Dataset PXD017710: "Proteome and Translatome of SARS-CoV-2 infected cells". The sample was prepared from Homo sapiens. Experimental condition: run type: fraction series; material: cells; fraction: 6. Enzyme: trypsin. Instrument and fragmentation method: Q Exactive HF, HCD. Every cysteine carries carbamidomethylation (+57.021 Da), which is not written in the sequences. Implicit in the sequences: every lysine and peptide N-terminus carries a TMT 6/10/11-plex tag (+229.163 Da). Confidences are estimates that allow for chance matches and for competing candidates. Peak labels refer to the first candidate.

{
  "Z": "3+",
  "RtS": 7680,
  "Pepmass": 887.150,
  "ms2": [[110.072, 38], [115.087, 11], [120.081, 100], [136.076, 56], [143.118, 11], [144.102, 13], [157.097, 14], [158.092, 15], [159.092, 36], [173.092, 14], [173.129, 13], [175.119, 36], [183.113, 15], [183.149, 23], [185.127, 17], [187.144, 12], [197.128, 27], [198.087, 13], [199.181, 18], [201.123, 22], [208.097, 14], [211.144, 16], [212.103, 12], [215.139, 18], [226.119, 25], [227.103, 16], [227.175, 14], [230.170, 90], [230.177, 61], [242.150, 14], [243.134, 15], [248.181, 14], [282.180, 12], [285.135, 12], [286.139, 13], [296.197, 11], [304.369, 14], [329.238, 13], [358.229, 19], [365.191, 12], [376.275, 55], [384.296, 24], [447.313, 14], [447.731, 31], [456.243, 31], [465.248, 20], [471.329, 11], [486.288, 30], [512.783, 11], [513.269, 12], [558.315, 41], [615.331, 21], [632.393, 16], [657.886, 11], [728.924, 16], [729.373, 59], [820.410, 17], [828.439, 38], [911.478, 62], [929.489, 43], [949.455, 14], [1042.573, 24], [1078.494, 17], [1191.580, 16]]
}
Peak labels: 175.119 y1 +R, 558.315 y4 +FHV, 820.410 y6 +FD, 949.455 y7 +E, 1078.494 y8 +E, 1191.580 y9 +L, 358.229 b1 +Q, 486.288 b2 +Q, 615.331 b3 +E, 729.373 b4 +N, 828.439 b5 +V, 929.489 b6 +T, 1042.573 b7 +L, 158.092 y1-NH3, 911.478 b6-H2O, 110.072 imm. H, 120.081 imm. F, 230.170 cleaved tag
Top candidate: QQENVTLLLSLLEEFDFHVR (confidence 99%)
Modifications: only the fixed ones
Formula: C118[13C]4H192N29[15N]O36
Theoretical neutral mass: 2658.4220 Da
Matched intensity: 44%
Bonds covered: 13 of 19
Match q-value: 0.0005
From protein: General vesicular transport factor p115 (USO1, O60763)
Precursor neutral mass: 2658.428 Da